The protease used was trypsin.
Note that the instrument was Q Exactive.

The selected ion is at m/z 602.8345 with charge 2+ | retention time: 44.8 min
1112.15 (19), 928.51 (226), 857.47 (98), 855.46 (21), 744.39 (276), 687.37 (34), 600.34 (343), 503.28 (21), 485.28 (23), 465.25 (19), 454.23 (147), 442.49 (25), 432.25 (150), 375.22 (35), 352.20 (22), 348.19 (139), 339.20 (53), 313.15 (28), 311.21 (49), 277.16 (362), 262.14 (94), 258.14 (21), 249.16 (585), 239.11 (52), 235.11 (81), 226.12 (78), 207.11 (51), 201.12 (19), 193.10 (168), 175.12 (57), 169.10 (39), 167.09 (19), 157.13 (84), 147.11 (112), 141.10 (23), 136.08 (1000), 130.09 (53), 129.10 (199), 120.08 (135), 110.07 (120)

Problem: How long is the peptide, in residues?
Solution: 12 amino acid residues.

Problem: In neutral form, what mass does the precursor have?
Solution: Evaluating 2 × (m/z − 1.00728) gives 1203.654 Da.

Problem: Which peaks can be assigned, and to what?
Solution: {"immonium Y": 136.08, "a2": 249.16, "b2": 277.16, "y6": 600.34, "y8": 744.39, "y10": 928.51, "y1-H2O": 129.10, "y4": 432.25, "internal PAGLD": 454.23, "b3": 348.19, "y1": 147.11, "y9": 857.47, "y2": 262.14, "internal YA": 235.11, "internal PAG": 226.12, "y1-NH3": 130.09, "internal PAGL": 339.20, "internal YA-CO": 207.11, "internal PA": 169.10, "y3": 375.22, "y7": 687.37, "internal GSPA": 313.15, "internal PA-CO": 141.10, "internal IGS": 258.14, "y5": 503.28}

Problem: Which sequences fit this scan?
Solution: {"IYAIGSPAGLDK": "99%"}